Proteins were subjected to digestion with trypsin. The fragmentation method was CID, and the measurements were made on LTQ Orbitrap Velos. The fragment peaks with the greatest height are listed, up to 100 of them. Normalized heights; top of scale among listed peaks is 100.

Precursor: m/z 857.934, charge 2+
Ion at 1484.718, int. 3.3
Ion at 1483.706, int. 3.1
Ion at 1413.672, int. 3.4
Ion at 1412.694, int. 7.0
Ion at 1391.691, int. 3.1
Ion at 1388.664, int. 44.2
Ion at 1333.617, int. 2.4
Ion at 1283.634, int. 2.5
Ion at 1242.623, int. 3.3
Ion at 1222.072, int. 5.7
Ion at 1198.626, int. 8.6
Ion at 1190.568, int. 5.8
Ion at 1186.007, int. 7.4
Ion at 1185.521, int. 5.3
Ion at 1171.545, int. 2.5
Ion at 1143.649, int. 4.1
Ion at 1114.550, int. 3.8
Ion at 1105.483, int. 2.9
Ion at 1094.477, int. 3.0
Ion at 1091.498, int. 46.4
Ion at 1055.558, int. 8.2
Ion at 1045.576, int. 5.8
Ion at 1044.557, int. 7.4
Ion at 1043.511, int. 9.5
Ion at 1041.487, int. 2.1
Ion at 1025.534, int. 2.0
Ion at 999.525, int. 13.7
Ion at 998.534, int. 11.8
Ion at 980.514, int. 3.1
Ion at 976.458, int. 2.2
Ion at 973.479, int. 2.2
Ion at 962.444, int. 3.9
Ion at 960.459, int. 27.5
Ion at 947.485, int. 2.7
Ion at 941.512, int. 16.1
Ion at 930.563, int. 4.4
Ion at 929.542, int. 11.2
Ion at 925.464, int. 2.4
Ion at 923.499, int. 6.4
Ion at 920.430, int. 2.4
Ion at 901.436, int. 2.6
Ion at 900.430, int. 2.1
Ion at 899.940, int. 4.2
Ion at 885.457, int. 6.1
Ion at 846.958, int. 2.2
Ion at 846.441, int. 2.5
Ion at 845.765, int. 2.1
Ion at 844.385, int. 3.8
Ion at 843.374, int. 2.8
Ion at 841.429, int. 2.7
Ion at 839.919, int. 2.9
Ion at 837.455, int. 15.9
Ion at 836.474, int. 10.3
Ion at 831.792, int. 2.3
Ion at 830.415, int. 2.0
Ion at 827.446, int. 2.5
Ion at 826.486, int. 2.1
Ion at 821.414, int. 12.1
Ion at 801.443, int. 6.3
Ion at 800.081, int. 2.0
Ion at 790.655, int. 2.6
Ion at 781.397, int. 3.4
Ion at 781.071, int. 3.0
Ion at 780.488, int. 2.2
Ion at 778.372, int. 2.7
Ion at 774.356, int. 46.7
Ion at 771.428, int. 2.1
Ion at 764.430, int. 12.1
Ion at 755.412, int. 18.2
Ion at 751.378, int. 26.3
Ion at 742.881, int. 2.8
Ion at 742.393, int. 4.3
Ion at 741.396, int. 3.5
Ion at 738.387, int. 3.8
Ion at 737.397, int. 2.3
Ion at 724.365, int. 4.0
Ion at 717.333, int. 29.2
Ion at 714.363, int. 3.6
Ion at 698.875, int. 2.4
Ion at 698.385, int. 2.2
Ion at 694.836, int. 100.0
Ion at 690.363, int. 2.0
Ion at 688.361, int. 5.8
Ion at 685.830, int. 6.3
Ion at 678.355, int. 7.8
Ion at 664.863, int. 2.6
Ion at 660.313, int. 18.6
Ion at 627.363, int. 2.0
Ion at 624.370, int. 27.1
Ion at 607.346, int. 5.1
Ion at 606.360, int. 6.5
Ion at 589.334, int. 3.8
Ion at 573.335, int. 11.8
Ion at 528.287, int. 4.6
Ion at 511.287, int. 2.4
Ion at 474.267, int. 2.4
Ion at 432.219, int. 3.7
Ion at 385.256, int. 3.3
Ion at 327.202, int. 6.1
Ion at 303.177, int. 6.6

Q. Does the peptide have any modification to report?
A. No, there is none to report.

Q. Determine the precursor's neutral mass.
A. With 1.00728 as the proton mass, (m/z − 1.00728) × 2 = 1713.853 Da.

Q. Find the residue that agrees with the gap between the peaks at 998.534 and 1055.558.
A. A difference of 57.024 is observed; it matches glycine (G), residue mass 57.021.

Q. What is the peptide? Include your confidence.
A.
- VNIPTVMVSGGPMEAGR [99%]

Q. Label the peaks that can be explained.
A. [(303.177, "y3"), (432.219, "y4"), (660.313, "y6"), (717.333, "y7"), (774.356, "y8"), (960.459, "y10"), (1091.498, "y11"), (1190.568, "y12"), (1388.664, "y14"), (694.836, "y14^2"), (751.378, "y15^2"), (327.202, "b3"), (624.370, "b6"), (755.412, "b7"), (941.512, "b9"), (998.534, "b10"), (1055.558, "b11"), (1412.694, "b14"), (843.374, "y9-H2O"), (685.830, "y14-H2O^2"), (1484.718, "y15-NH3"), (606.360, "b6-H2O"), (607.346, "b6-NH3"), (737.397, "b7-H2O"), (738.387, "b7-NH3"), (836.474, "b8-H2O"), (837.455, "b8-NH3"), (923.499, "b9-H2O"), (980.514, "b10-H2O"), (528.287, "PTVMV internal")]

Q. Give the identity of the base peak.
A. m/z 694.836 is y14^2: the last 14 residues (PTVMVSGGPMEAGR), charge 2+.

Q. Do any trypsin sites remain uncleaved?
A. No.

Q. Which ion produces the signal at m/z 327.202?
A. The ion observed at m/z 327.202 is b3. It represents the first 3 residues (VNI), charge 1+.